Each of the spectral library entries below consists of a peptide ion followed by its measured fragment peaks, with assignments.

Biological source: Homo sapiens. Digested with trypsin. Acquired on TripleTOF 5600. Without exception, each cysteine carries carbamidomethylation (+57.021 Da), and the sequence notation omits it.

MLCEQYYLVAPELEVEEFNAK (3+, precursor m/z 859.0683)
* 86.095 / 33 (imm(L/I))
* 120.074 / 25
* 120.086 / 21
* 136.076 / 41 (imm(Y))
* 199.109 / 25
* 227.103 / 93
* 229.114 / 21
* 243.130 / 21
* 245.127 / 21 (b2)
* 246.125 / 22
* 258.111 / 21
* 259.089 / 25
* 274.125 / 18
* 277.115 / 19
* 332.195 / 25 (y3)
* 340.176 / 27
* 340.194 / 31
* 384.207 / 22
* 406.156 / 33
* 418.136 / 46
* 427.188 / 21
* 433.210 / 22
* 455.201 / 25
* 469.235 / 21 (internal-PELE)
* 470.216 / 22
* 483.192 / 18
* 542.248 / 22
* 551.237 / 29
* 568.295 / 25
* 569.241 / 22
* 577.283 / 21
* 590.285 / 21 (y5-H2O)
* 608.305 / 30 (y5)
* 652.822 / 65 (y11^2+)
* 662.254 / 30 (b5)
* 701.346 / 21
* 737.355 / 50 (y6)
* 738.335 / 25
* 825.307 / 33
* 825.357 / 29
* 826.333 / 37
* 836.424 / 56 (y7)
* 956.414 / 22
* 965.463 / 33 (y8)
* 966.444 / 29
* 973.436 / 21
* 988.347 / 21
* 988.386 / 45 (b7)
* 1029.511 / 63
* 1029.542 / 67
* 1029.599 / 21
* 1070.475 / 19
* 1078.550 / 50 (y9)
* 1079.529 / 30
* 1101.437 / 21
* 1101.489 / 25 (b8)
* 1128.585 / 25
* 1201.566 / 22
* 1207.602 / 41 (y10)
* 1304.571 / 25
* 1304.628 / 100 (y11)
* 1304.675 / 42
* 1305.600 / 31
* 1375.633 / 21
Probability correct: 99%

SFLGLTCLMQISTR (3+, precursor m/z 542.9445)
* 86.095 / 37 (imm(L/I))
* 129.102 / 9
* 136.071 / 41
* 175.117 / 9 (y1)
* 187.146 / 8
* 189.090 / 8
* 201.127 / 8
* 207.109 / 17 (a2)
* 229.117 / 8
* 235.110 / 12 (b2)
* 244.092 / 10
* 245.125 / 19
* 251.098 / 12
* 262.151 / 13
* 279.102 / 8
* 284.153 / 10
* 326.158 / 8
* 357.157 / 8
* 358.177 / 10
* 363.195 / 14 (y3)
* 375.222 / 10
* 376.237 / 8
* 416.224 / 8 (y7-NH3^2+)
* 448.256 / 13
* 458.251 / 17
* 476.249 / 8
* 476.270 / 39
* 476.287 / 100 (y4)
* 478.295 / 15
* 483.207 / 13
* 501.205 / 8
* 501.231 / 18
* 511.228 / 8
* 528.224 / 10
* 545.243 / 13
* 587.308 / 9 (y5-NH3)
* 589.377 / 15
* 590.362 / 16
* 595.310 / 10
* 598.293 / 12
* 604.341 / 25 (y5)
* 613.306 / 8
* 618.366 / 11
* 621.335 / 8
* 624.370 / 7
* 735.338 / 8
* 735.402 / 16
* 752.422 / 10
* 753.419 / 27
* 754.438 / 7
* 761.377 / 8 (b7-H2O)
* 779.374 / 8 (b7)
* 818.463 / 11
* 826.385 / 7
* 845.428 / 13
* 848.465 / 20 (y7)
* 855.444 / 8
* 867.454 / 24
* 868.436 / 27
* 872.427 / 12
* 874.440 / 8 (b8-H2O)
* 967.537 / 8
* 1109.564 / 12 (y9)
* 1139.565 / 9
Probability correct: 98%